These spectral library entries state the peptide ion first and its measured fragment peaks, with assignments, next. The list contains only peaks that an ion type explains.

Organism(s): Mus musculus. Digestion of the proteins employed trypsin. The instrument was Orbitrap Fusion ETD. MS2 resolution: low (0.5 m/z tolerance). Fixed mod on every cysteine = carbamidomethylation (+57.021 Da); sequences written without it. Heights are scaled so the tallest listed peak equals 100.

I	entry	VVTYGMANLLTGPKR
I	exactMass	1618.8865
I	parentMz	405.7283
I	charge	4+
mz & I(rel) & assignment \\
300.21 & 13 & b3 \\
324.09 & 30 & y9 3+ \\
336.24 & 34 & y6 2+ \\
361.89 & 36 & b7 2+ \\
393.03 & 38 & y7 2+ \\
449.85 & 89 & y8 2+ \\
475.35 & 24 & b9 2+ \\
485.44 & 100 & y9 2+ \\
520.22 & 36 & b5 \\
521.21 & 14 & b5 isotope \\
550.75 & 9 & y10 2+ \\
579.54 & 14 & y11 2+ \\
651.23 & 25 & b6 \\
652.26 & 11 & b6 isotope \\
Confidence in the match: 0.99

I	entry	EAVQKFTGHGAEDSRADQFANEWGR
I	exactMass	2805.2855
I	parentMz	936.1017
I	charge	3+
mz & I(rel) & assignment \\
718.98 & 100 & y12 2+ \\
776.48 & 11 & y13 2+ \\
876.46 & 8 & y15 2+ \\
900.57 & 28 & b17 2+ \\
904.65 & 32 & y16 2+ \\
973.33 & 10 & y17 2+ \\
1002.16 & 42 & y18 2+ \\
1007.30 & 38 & y8 \\
1008.40 & 24 & y8 isotope \\
1052.64 & 53 & y19 2+ \\
1126.20 & 94 & y20 2+ \\
1190.29 & 33 & y21 2+ \\
1194.76 & 7 & b22 2+ \\
1254.11 & 9 & y22 2+ \\
1370.58 & 23 & b13 \\
1371.57 & 15 & b13 isotope \\
Confidence in the match: 0.99